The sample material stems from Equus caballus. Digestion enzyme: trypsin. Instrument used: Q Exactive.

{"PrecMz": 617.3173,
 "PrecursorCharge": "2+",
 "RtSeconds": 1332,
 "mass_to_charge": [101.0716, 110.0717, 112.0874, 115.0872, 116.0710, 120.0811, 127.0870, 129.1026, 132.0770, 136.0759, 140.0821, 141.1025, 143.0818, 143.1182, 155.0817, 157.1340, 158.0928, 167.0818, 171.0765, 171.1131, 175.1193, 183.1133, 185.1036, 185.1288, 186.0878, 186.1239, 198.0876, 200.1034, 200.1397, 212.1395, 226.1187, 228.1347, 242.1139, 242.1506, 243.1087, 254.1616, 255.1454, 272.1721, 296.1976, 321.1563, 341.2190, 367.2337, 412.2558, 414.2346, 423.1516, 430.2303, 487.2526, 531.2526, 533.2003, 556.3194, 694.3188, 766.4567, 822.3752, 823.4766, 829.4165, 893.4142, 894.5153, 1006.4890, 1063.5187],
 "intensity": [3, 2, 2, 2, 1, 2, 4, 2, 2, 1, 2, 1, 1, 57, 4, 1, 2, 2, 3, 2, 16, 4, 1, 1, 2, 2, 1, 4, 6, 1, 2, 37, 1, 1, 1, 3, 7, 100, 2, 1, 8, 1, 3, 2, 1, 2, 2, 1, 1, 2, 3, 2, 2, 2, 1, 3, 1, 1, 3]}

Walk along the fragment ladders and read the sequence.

Given a precursor m/z of 617.3173 and a charge of 2+, the neutral mass equals 1232.620 Da.

For the y series, read from the C-terminus and start from water plus a proton (19.018):
y1 175.1193: +156.1015 = R
y2 272.1721: +97.0528 = P
y(n) 531.2526: +259.0805 = a gap that may be C(+57.02) + V, or M + Q (this step gives no order)
y(n) 694.3188: +163.0662 = Y
y(n) 822.3752: +128.0564 = Q
y(n) 893.4142: +71.0390 = A
y(n) 1006.4890: +113.0748 = L/I
y(n) 1063.5187: +57.0297 = G
Subtracting the last y ion from MH+: 170.11 = L/I with the terminal +57.02

b-ion ladder, read starting at the N-terminus, from a single proton (1.007):
b1 171.1131: +170.1058 = L/I with the terminal +57.02
b2 228.1347: +57.0216 = G
b3 341.2190: +113.0843 = L/I
b4 412.2558: +71.0368 = A

So far the sequence reads (cam)-LGLAQY<259.0805>PR, with masses in place of the unread parts. Any L could be I.

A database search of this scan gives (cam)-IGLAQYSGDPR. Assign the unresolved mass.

SGD accounts for the 259.0805 gap (calc. 259.080).
Total: 1232.615 Da calculated, 1232.620 Da from the precursor.

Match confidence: 90%
Annotated peaks: 175.1193 y1, 272.1721 y2, 531.2526 y5, 694.3188 y6, 822.3752 y7, 893.4142 y8, 1006.4890 y9, 1063.5187 y10, 171.1131 b1, 228.1347 b2, 341.2190 b3, 412.2558 b4, 158.0928 y1-NH3, 254.1616 y2-H2O, 255.1454 y2-NH3, 829.4165 b8-H2O, 143.1182 a1, 200.1397 a2, 157.1340 LA-CO internal, 185.1288 LA internal, 200.1034 AQ internal, 242.1506 GLA internal, 423.1516 YSGD internal, 101.0716 immonium Q, 112.0874 immonium R-NH3, 136.0759 immonium Y